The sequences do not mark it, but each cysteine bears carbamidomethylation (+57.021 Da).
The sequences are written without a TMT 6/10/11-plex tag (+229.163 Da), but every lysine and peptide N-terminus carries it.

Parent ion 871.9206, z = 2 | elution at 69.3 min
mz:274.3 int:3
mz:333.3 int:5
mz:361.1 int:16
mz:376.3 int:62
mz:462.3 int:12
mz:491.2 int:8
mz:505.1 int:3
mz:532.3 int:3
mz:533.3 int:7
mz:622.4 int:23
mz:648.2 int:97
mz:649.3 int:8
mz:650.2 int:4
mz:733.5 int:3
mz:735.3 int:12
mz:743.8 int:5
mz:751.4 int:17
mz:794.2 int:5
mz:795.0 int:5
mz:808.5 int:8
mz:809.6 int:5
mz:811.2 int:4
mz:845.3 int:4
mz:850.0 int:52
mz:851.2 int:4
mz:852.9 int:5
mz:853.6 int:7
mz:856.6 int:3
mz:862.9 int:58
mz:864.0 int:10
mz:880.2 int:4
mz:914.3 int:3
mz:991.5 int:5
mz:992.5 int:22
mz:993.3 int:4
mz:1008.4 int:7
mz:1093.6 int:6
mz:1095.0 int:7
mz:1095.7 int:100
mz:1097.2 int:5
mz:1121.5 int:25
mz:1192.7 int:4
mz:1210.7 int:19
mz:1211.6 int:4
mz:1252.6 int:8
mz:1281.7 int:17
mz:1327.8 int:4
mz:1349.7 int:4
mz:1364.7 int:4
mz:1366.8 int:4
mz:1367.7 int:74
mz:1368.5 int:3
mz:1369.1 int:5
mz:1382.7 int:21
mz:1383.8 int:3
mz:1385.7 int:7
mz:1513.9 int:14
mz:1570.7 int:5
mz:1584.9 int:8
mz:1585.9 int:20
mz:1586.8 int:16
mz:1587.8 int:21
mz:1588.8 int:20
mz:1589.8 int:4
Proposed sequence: MTADSQEEMDK (99%)
Molecular formula: C65[13C]8H121N15[15N]2O27S2 | Monoisotopic mass: 1741.8268 Da | Backbone bonds with an ion: 9 of 10 | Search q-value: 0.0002 | Order taken from the database: Q6-E7
Annotation: 1095.7 y7; 648.2 b4; 1367.7 b10; 376.3 y1; 862.9 precursor-H2O²⁺; 1121.5 b8; 622.4 y3; 992.5 b7; 1382.7 y10; 1210.7 y8; 751.4 y4; 1281.7 y9; 361.1 b1; 462.3 b2; 735.3 b5; 1252.6 b9; 491.2 y2; 649.3 b4 13C; 1008.4 y6; 533.3 b3; 1093.6 a8; 991.5 y6-NH3; 333.3 a1; 845.3 b6-H2O; 993.3 b7 13C; 1211.6 y8 13C; 1364.7 y10-H2O; 1349.7 b10-H2O; 1383.8 y10 13C; 1368.5 b10 13C; 733.5 y4-H2O

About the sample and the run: The sample derives from Paratrimastix pyriformis. Experimental condition: material: cells; tmt channels: differential centrifugation subcellular fractions (LOPIT). Protease used: trypsin. The mass spectrometer used was Orbitrap Fusion, with CID as the fragmentation method. The fragment scans are low resolution (about ±0.5 m/z).